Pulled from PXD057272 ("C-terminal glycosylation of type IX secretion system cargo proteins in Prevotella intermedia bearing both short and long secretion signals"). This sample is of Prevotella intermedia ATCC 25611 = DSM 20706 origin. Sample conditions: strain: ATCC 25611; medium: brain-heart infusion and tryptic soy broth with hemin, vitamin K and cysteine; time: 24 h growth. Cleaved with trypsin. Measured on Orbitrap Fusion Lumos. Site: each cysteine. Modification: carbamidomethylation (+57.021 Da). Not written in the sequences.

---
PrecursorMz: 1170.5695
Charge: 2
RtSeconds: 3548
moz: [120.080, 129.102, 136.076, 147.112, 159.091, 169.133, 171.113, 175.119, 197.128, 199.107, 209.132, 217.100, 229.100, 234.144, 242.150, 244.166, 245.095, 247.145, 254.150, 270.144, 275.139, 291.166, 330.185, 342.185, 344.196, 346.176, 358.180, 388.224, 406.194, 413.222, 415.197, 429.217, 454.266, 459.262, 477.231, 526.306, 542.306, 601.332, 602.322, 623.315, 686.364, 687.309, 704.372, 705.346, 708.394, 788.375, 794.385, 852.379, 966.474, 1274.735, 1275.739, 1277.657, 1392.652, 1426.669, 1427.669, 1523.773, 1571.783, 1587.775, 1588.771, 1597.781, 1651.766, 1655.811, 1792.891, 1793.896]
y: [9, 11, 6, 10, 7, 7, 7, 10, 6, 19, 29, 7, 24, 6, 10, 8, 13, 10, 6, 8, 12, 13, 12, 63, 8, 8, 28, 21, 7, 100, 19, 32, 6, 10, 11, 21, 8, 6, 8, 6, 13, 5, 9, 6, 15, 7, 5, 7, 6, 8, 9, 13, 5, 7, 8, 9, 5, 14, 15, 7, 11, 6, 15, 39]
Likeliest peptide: [Acetyl]-MALALYPVSMQQIM[Oxidation]DIADSGK
Estimated probability: 0.80
Alternatives: [Acetyl]-MALALYPVSM[Oxidation]QQIMDIADSGK (0.05); other (0.15)
The fragments leave the site open.
Interpreted peaks (top candidate): 129.102 -> y1-H2O; 136.076 -> imm Y; 147.112 -> y1; 217.100 -> a2; 245.095 -> b2; 291.166 -> y3; 330.185 -> a3; 358.180 -> b3; 406.194 -> y4; 429.217 -> b4; 477.231 -> y5; 542.306 -> b5; 705.346 -> y7; 788.375 -> y8-CH4SO; 852.379 -> y8; 1571.783 -> y15-CH4SO